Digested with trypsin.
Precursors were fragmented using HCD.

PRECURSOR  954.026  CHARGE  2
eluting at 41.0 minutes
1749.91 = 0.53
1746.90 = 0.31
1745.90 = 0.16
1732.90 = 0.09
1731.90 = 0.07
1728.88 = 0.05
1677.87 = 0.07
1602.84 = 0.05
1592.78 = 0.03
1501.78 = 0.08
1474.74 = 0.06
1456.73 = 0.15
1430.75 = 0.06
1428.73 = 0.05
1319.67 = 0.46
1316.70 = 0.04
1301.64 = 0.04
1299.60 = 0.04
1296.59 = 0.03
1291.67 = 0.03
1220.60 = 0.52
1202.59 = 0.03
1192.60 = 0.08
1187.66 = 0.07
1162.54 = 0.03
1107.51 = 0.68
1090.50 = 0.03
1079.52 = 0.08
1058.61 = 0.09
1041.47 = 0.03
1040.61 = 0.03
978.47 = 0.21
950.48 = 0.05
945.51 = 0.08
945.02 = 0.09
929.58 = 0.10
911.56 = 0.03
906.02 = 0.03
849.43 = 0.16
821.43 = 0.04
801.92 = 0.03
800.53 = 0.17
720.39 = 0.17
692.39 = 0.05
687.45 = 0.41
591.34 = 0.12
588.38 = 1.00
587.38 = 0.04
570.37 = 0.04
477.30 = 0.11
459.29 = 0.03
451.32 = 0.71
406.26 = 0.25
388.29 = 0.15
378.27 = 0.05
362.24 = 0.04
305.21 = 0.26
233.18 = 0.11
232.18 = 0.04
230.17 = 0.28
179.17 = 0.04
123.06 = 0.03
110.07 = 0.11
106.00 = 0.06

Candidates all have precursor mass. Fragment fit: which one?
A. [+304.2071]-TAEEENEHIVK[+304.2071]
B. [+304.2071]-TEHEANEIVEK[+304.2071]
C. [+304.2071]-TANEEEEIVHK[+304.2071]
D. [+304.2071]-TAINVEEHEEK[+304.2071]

Option: C; peptide: [+304.2071]-TANEEEEIVHK[+304.2071].

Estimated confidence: 99%
Peak assignments: imm. H = 110.07; intact tag = 305.21; a1 = 378.27; b1 = 406.26; y1 = 451.32; b2-H2O = 459.29; b2 = 477.30; y2-H2O = 570.37; y2 = 588.38; b3 = 591.34; y3 = 687.45; a4 = 692.39; b4 = 720.39; y4 = 800.53; a5 = 821.43; b5 = 849.43; y5-H2O = 911.56; y5 = 929.58; prec-H2O++ = 945.02; prec-NH3++ = 945.51; a6 = 950.48; b6 = 978.47; y6-H2O = 1040.61; y6 = 1058.61; a7 = 1079.52; b7-NH3 = 1090.50; b7 = 1107.51; y7 = 1187.66; a8 = 1192.60; b8-H2O = 1202.59; b8 = 1220.60; a9 = 1291.67; y8 = 1316.70; b9 = 1319.67; a10 = 1428.73; y9 = 1430.75; b10 = 1456.73; y10 = 1501.78